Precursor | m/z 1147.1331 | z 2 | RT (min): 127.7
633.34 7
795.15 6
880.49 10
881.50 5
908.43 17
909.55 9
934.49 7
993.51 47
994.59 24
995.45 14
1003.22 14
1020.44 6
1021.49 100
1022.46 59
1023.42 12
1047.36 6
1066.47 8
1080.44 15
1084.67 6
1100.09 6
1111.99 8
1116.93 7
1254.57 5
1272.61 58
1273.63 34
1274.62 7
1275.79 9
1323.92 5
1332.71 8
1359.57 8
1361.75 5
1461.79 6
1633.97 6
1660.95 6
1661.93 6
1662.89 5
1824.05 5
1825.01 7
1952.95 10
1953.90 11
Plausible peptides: {"R[+10.0083]LAAC[+57.0215]VNLIPQITSIYEWK[+8.0142]": "fairly high"}
Monoisotopic mass: 2292.2419 Da
Mass error: +4.2 ppm
Share of listed intensity explained: 69%
Backbone bonds with an ion: 7 of 18
Taxon: Homo sapiens
Residues whose order the peaks leave open: R1-L8, P10-Q11, T13-I15, W18-K19
Ion assignments:
633.34: y4
934.49: y7
1047.36: y8
1272.61: y10
908.43: b8
1021.49: b9
1359.57: b12
1660.95: b15
1824.05: b16
1952.95: b17
1254.57: y10-H2O
880.49: a8
993.51: a9
909.55: b8 M+1
1022.46: b9 M+1
1273.63: y10 M+1
1661.93: b15 M+1
1825.01: b16 M+1
1953.90: b17 M+1

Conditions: Organism(s): Homo sapiens. Conditions of this sample: strain: RPE-1; material: cell lysate; extract: GFP nanotrap immunoprecipitation; silac channels: GFP (light), GFP-SNX3 (medium), GFP-SNX12 (heavy). The enzyme used for digestion was trypsin. Fragmentation was carried out by CID, with LTQ Orbitrap Velos as the instrument. MS2 resolution: low (0.5 m/z tolerance).